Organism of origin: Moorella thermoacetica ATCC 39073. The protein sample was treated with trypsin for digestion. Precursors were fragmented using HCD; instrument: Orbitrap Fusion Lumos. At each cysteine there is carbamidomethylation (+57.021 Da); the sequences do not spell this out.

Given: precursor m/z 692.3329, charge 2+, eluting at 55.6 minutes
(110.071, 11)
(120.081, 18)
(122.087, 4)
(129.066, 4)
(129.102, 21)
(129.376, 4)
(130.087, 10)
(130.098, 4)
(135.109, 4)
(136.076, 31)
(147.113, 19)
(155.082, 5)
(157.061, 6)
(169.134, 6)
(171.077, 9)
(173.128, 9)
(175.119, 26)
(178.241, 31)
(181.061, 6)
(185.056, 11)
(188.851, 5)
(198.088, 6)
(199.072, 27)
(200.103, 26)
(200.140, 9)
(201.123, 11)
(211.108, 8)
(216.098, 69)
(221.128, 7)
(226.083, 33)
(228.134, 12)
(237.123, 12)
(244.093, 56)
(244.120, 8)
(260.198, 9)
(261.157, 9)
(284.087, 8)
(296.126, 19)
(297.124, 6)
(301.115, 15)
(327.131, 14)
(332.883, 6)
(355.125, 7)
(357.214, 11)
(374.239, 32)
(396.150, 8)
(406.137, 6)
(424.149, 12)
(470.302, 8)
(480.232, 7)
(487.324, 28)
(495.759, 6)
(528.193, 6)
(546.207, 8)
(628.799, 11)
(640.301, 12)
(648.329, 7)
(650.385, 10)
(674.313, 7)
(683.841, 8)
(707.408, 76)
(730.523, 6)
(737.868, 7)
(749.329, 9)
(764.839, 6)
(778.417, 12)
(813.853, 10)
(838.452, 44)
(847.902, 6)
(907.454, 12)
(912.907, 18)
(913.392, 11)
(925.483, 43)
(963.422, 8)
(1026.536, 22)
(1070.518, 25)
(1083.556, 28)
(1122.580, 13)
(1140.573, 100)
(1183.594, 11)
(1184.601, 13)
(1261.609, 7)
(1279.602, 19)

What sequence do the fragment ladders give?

The precursor sits at m/z 692.3329 with charge 2+, so the neutral mass is 1382.651 Da.

y-ion ladder, read starting at the C-terminus, from H2O plus a proton (19.018):
y1 147.113: +128.095 = K
y2 260.198: +113.085 = L/I
y3 374.239: +114.041 = N
y4 487.324: +113.085 = L/I
y5 650.385: +163.061 = Y
y6 707.408: +57.023 = G
y7 838.452: +131.044 = M
y8 925.483: +87.031 = S
y9 1026.536: +101.053 = T
y10 1083.556: +57.020 = G
y11 1140.573: +57.017 = G
Final y -> MH+: 243.09 = perhaps D + Q, or E + N, or G + W (order unknown)

b ladder, read from the N-terminal end, beginning with a proton (1.007):
b2 244.093: +243.086 = perhaps D + Q, or E + N, or G + W (order unknown)
b3 301.115: +57.022 = G

The steps fix {243.086}GGTSMGYLNLK, where a mass stands for residues that they leave open. L is written for L/I.

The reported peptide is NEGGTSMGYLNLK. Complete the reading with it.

243.086: NE, 243.086 by calculation
Total: 1382.650 Da calculated, 1382.651 Da from the precursor.

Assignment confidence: secure
Peak identities: 1140.573: y11+ | 707.408: y6+ | 216.098: a2+ | 244.093: b2+ | 838.452: y7+ | 925.483: y8+ | 226.083: b2-H2O+ | 374.239: y3+ | 136.076: Y immonium | 487.324: y4+ | 1083.556: y10+ | 1026.536: y9+ | 129.102: y1-H2O+ | 147.113: y1+ | 301.115: b3+ | 1122.580: y11-H2O+ | 228.134: int LN | 357.214: y3-NH3+ | 650.385: y5+ | 130.087: y1-NH3+ | 260.198: y2+ | 200.140: int LN-CO | 284.087: b3-NH3+ | 470.302: y4-NH3+